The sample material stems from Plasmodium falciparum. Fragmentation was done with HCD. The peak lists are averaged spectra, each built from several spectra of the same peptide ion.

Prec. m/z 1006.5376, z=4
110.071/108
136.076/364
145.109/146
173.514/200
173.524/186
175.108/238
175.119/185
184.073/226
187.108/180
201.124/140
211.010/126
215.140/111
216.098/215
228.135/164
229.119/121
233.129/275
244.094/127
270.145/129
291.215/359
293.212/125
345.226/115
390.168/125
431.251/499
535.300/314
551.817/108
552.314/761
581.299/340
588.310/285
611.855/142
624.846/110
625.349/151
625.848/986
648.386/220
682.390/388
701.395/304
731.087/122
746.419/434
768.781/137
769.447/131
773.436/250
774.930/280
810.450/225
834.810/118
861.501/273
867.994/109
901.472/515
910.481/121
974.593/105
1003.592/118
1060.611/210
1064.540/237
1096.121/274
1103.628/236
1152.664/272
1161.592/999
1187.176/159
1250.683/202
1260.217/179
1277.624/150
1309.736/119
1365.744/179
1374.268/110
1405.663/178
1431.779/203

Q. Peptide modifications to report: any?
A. Yes. Modification entry: an iTRAQ 4-plex tag on the N-terminus, an iTRAQ 4-plex tag on K3 and an iTRAQ 4-plex tag on K14.

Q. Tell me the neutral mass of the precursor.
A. (m/z − 1.00728) × 4 = 4022.121 Da.

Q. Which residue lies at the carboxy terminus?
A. That is arginine (R).

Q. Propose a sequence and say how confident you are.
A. [+144.1021]-LSK[+144.1021]EDIEFLQGAIK[+144.1021]DALSQVEDPYEAINEAVR - secure

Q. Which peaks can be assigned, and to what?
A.
  1161.592 y10
  625.848 b8^2+
  552.314 b7^2+
  901.472 y8
  431.251 b5^2+
  746.419 b10^2+
  682.390 b9^2+
  136.076 immonium Y
  581.299 y10^2+
  701.395 y6
  588.310 y5
  774.930 b11^2+
  1096.121 b16^2+
  861.501 b5
  1152.664 b17^2+
  1064.540 y9
  1103.628 b7
  810.450 b12^2+
  216.098 internal SQ
  1060.611 b15^2+
  1431.779 b22^2+
  1250.683 b8
  175.119 y1
  1365.744 b21-17^2+
  1260.217 b19^2+
  1405.663 y12
  228.135 internal QV
  1187.176 b18-18^2+
  145.109 tag ion
  201.124 internal LS
  768.781 b17^3+
  244.094 internal NE
  390.168 internal PYE
  731.087 b16^3+
  229.119 internal DI
  1309.736 b20^2+
  345.226 b2
  1374.268 b21^2+